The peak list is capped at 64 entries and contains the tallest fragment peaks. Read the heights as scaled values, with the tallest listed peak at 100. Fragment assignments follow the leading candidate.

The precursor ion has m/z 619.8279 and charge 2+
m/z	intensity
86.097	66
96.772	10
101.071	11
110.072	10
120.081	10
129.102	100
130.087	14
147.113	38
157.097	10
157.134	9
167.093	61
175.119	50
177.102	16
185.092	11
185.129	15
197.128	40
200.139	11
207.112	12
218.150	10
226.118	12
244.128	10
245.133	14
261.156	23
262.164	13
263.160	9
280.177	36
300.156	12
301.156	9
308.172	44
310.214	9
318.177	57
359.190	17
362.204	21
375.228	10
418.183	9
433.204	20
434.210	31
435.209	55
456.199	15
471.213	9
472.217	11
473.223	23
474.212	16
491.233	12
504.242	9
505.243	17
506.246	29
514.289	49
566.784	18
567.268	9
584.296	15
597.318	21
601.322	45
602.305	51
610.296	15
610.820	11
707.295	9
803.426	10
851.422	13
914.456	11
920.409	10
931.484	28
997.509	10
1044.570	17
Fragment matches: 86.097 -> L/I immonium, 101.071 -> Q immonium, 110.072 -> H immonium, 129.102 -> y1-H2O, 130.087 -> y1-NH3, 147.113 -> y1, 167.093 -> a1, 200.139 -> y2-H2O, 218.150 -> y2, 280.177 -> a2, 308.172 -> b2, 362.204 -> y4, 610.820 -> precursor-H2O²⁺, 803.426 -> y8, 914.456 -> y9-NH3, 931.484 -> y9, 1044.570 -> y10
Candidates, best first:
* H[Carbamidomethyl]LQVVQDGSAK (possible)
* [Carbamidomethyl]-HLQVVQDGSAK (possible)
The site of the modification is ambiguous.
Neutral mass: 1237.641 Da

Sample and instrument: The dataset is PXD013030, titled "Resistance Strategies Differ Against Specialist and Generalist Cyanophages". Conditions of this sample: organism: Synechococcus; treatment: cyanophage infection. Peptides were generated by digestion with trypsin. Spectra were recorded on Q Exactive using HCD fragmentation.